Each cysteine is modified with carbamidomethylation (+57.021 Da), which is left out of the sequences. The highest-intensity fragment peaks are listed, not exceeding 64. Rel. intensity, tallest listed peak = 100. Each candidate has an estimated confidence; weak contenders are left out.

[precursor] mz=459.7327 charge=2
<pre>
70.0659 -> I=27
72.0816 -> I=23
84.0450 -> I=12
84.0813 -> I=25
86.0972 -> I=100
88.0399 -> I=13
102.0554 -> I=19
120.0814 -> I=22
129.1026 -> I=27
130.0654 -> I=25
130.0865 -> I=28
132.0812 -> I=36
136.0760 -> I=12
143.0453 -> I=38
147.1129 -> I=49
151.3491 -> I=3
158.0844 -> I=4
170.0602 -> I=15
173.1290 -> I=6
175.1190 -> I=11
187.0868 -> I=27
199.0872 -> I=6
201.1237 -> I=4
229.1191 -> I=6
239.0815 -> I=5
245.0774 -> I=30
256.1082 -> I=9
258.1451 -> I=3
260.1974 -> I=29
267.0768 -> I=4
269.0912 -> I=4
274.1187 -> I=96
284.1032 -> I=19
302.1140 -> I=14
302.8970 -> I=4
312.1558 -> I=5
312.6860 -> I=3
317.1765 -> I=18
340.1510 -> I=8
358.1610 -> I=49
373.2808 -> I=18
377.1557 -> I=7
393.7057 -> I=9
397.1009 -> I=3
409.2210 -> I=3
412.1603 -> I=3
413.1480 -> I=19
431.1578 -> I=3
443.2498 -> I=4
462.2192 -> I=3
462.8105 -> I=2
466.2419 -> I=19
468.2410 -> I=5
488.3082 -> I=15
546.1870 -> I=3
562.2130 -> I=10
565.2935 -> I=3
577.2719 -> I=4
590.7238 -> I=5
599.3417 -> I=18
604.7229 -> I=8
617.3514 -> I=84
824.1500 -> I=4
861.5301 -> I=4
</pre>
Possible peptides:
1. DWEDLIK - 0.99
Modified residues: none
Molecular formula: C42H63N9O14
Error: +1.5 ppm
Matched intensity: 64%
Order not shown by the fragments: D1-W2
Interpreted peaks: y1 at 147.1129 | y2 at 260.1974 | y3 at 373.2808 | y4 at 488.3082 | y5 at 617.3514 | b2 at 302.1140 | b3 at 431.1578 | b4 at 546.1870 | y1-H2O at 129.1026 | y1-NH3 at 130.0865 | y5-H2O at 599.3417 | y6-NH3^2+ at 393.7057 | b2-H2O at 284.1032 | b3-H2O at 413.1480 | a1 at 88.0399 | a2 at 274.1187 | internal DL-CO at 201.1237 | internal DL at 229.1191 | internal ED at 245.0774 | internal EDL-H2O at 340.1510 | internal EDL at 358.1610 | imm(E-H2O) at 84.0450 | imm(K-NH3) at 84.0813 | imm(L/I) at 86.0972 | imm(E) at 102.0554

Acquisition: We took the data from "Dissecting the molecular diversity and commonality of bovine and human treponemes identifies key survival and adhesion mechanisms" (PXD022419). Sample details: organism: Treponema phagedenis; material: cell pellet. The digest was prepared with trypsin. Recorded on Q Exactive.